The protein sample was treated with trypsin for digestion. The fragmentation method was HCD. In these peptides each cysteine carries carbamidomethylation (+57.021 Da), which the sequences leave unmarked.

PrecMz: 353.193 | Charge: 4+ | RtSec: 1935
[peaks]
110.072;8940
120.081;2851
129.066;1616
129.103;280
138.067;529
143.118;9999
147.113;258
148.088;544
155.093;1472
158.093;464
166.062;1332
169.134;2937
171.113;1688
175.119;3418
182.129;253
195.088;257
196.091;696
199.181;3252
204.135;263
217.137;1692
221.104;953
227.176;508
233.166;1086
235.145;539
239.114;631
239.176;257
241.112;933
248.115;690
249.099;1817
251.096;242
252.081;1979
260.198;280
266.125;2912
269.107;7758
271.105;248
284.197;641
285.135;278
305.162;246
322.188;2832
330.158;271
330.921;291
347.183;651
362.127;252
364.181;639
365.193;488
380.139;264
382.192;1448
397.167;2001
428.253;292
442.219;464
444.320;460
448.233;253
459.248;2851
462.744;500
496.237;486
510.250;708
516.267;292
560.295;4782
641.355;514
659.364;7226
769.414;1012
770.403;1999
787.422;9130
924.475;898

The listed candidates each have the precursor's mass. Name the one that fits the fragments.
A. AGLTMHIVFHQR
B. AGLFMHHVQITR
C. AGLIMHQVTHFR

(C)

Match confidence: 99%
Fragment assignments:
m/z 110.072: immonium H
m/z 120.081: immonium F
m/z 129.066: b2
m/z 143.118: internal-GL-CO
m/z 158.093: y1-NH3
m/z 171.113: internal-GL
m/z 175.119: y1
m/z 199.181: internal-LI-CO
m/z 221.104: internal-TH-H2O
m/z 227.176: internal-LI
m/z 239.114: internal-TH
m/z 241.112: internal-MH-CO
m/z 266.125: internal-HQ
m/z 269.107: internal-MH
m/z 284.197: internal-GLI
m/z 285.135: internal-HF
m/z 305.162: y2-NH3
m/z 322.188: y2
m/z 365.193: internal-HQV
m/z 382.192: internal-IMH
m/z 397.167: internal-MHQ
m/z 442.219: y3-NH3
m/z 459.248: y3
m/z 462.744: y7(2+)
m/z 496.237: internal-MHQV
m/z 510.250: internal-IMHQ
m/z 560.295: y4
m/z 641.355: y10(2+)
m/z 659.364: y5
m/z 769.414: y6-H2O
m/z 770.403: y6-NH3
m/z 787.422: y6
m/z 924.475: y7